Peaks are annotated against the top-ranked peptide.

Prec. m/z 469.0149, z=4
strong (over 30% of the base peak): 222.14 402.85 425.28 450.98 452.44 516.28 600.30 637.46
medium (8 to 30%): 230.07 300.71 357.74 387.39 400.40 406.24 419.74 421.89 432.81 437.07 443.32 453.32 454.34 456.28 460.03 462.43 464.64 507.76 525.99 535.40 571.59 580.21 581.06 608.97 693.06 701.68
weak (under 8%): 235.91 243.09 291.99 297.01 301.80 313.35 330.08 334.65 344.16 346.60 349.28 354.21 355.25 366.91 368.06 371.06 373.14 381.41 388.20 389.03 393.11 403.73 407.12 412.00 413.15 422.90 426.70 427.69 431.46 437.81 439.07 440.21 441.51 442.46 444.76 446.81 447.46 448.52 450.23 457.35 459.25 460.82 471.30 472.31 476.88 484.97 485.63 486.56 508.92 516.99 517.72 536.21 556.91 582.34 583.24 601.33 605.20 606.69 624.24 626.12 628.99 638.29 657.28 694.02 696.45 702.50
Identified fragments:
ion	m/z
y5++	402.85
y6++ +V	452.44
y7++ +Q	516.28
y8++ +Q	580.21
y8+++	387.39
y9++ +G	608.97
y10+++ +G	425.28
b2+ +K(+229.16)L	471.30
b5++ +EGG	357.74
b6++ +Q	421.89
b8++ +QV	535.40
b3++ or y3++	300.71
a2+ or y6-H2O++	443.32
y3+ or b3+	600.30
y10++ or b10++	637.46
parent-H2O++++	464.64
Top candidate: K(+229.16)LEGGQQVGM(+15.99)HSK(+229.16)
Assignment confidence: highly likely
Precursor error: +0.6 ppm
Explained intensity: 48%
Bond coverage: 7 of 12
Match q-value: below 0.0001
Source protein: Serine/threonine-protein kinase Nek9 (NEK9, Q8TD19)
Protein positions: 933-945
Protein's organism: Homo sapiens
Observed mass: 1872.030 Da

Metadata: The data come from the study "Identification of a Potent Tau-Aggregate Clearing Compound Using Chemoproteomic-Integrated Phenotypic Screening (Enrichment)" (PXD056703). The sample was obtained from Homo sapiens. Conditions of this sample: strain: SH-SY5Y; material: cell lysate; extract: streptavidin enrichment of probe-labelled proteins. Digest: trypsin. Instrument = Orbitrap Fusion Lumos; fragmentation = CID. Fragments were measured at unit resolution, so match them within 0.5 m/z.